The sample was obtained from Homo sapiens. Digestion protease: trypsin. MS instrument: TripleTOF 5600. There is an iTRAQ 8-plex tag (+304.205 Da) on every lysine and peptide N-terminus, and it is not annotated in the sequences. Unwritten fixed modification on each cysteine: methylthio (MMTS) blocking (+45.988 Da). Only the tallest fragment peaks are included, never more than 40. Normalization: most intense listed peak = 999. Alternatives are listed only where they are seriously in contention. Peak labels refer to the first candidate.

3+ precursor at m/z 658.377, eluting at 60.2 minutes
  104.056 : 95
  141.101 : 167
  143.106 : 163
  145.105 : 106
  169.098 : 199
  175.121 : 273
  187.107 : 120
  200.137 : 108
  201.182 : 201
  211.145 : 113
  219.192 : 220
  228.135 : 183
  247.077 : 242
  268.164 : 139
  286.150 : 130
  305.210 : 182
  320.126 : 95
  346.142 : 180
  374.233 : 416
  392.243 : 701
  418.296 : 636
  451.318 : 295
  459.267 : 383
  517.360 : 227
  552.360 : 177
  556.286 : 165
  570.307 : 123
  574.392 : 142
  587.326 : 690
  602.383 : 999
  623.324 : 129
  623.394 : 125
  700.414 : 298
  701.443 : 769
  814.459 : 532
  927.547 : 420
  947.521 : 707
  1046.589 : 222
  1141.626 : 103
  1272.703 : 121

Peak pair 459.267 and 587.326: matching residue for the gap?
Gap 128.059: glutamine (Q), residue mass 128.059.

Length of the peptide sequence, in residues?
15 amino acid residues.

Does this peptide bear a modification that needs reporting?
The answer is no.

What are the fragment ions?
mz,ion
175.121,y1 +R
459.267,y4 +GVQ
587.326,y5 +Q
700.414,y6 +I
814.459,y7 +N
927.547,y8 +L
1141.626,y10 +DV
392.243,b1 +S
602.383,b3 +PL
701.443,b4 +V
947.521,b6 +MD
1046.589,b7 +V
286.150,y2-NH3
570.307,y5-NH3
574.392,a3
211.145,int PL
228.135,int LN
247.077,int MD
346.142,int VMD

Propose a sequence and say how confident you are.
SPLVMDVLNIQGVQR
Certainty: very high